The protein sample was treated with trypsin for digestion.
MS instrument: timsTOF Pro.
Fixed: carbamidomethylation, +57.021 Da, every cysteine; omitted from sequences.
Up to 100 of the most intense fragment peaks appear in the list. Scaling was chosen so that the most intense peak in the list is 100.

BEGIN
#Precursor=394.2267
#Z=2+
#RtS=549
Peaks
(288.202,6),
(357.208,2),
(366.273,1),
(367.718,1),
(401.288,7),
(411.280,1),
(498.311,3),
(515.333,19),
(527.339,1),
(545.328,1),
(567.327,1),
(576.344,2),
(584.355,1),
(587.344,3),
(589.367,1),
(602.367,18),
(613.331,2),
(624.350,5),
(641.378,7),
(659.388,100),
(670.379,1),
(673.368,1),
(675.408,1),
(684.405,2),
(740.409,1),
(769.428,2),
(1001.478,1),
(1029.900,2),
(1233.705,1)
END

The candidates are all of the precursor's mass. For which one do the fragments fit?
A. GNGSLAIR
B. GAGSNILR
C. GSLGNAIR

Select B (GAGSNILR).

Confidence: very high, 99%
Peak annotations:
- y2, 288.202
- y3, 401.288
- y4-NH3, 498.311
- y4, 515.333
- y5-H2O, 584.355
- y5, 602.367
- b7, 613.331
- y6-H2O, 641.378
- y6, 659.388